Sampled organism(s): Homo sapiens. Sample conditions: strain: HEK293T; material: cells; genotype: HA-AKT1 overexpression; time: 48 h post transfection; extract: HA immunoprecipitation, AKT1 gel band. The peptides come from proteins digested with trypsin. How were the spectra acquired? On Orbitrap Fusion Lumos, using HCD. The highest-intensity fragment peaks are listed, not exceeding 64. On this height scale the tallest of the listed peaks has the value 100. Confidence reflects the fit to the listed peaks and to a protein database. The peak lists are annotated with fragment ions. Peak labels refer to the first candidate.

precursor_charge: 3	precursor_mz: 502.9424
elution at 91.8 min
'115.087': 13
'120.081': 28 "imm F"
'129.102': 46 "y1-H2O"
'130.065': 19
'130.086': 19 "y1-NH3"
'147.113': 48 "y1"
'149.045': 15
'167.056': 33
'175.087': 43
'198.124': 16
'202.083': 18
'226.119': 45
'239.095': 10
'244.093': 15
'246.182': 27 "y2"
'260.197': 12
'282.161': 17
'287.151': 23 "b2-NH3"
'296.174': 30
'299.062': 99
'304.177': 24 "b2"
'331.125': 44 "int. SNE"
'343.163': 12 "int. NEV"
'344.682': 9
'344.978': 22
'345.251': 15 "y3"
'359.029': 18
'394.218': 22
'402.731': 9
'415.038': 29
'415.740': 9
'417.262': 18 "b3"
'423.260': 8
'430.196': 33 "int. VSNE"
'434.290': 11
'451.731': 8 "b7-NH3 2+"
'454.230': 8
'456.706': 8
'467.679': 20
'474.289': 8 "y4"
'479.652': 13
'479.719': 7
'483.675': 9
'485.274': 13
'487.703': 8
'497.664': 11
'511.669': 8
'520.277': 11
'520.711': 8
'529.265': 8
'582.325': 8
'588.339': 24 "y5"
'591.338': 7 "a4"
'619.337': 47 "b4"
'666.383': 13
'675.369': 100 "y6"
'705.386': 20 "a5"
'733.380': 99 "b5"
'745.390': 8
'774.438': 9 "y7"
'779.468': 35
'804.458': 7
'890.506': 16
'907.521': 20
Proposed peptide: FRLW(+15.99)NVSNEVVK
Certainty: highly likely
Molecular formula: C69H107N19O19; Protein: GATOR2 complex protein WDR24 (WDR24, Q96S15); Position in protein: 687-698; Neutral mass: 1505.805 Da